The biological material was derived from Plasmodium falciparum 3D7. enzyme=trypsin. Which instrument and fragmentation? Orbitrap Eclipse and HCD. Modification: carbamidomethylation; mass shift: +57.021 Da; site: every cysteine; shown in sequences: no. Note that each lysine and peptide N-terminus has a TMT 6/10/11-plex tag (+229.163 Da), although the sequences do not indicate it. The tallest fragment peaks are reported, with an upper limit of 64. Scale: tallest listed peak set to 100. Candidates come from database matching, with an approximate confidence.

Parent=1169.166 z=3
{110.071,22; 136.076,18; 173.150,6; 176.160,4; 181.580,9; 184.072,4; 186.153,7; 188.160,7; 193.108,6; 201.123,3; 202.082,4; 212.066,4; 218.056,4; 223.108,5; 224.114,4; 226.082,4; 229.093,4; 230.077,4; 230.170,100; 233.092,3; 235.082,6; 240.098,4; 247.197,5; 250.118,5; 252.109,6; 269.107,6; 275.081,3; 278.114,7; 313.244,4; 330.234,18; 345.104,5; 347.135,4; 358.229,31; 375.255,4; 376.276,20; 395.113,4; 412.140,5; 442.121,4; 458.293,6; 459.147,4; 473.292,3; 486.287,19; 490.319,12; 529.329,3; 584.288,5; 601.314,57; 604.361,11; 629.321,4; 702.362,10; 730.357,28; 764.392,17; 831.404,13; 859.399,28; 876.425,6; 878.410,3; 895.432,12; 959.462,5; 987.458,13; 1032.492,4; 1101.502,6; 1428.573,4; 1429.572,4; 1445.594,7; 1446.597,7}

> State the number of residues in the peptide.
Length: 24 residues.

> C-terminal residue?
K, that is, lysine.

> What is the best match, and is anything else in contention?
QQDEEQNNDDINSYNYCNHMCNNK (confident)

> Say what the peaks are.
[(230.170, "tag ion"), (601.314, "b3"), (358.229, "b1"), (859.399, "b5"), (730.357, "b4"), (110.071, "imm H"), (376.276, "y1"), (486.287, "b2"), (330.234, "a1"), (136.076, "imm Y"), (764.392, "y4"), (987.458, "b6"), (831.404, "a5"), (895.432, "y5"), (490.319, "y2"), (604.361, "y3"), (702.362, "a4"), (1446.597, "b10 13C"), (278.114, "internal-YN"), (1445.594, "b10"), (458.293, "a2"), (252.109, "internal-NH"), (1101.502, "b7"), (269.107, "internal-HM"), (250.118, "internal-YN-CO"), (959.462, "a6"), (345.104, "internal-NDD"), (412.140, "internal-CNH"), (584.288, "b3-NH3"), (230.077, "internal-ND"), (184.072, "internal-NS-H2O"), (1429.572, "b10-NH3 13C"), (202.082, "internal-NS"), (229.093, "internal-NN"), (1428.573, "b10-NH3"), (459.147, "internal-NNDD"), (1032.492, "y6"), (224.114, "internal-NH-CO"), (473.292, "y2-NH3"), (878.410, "y5-NH3"), (275.081, "internal-CN")]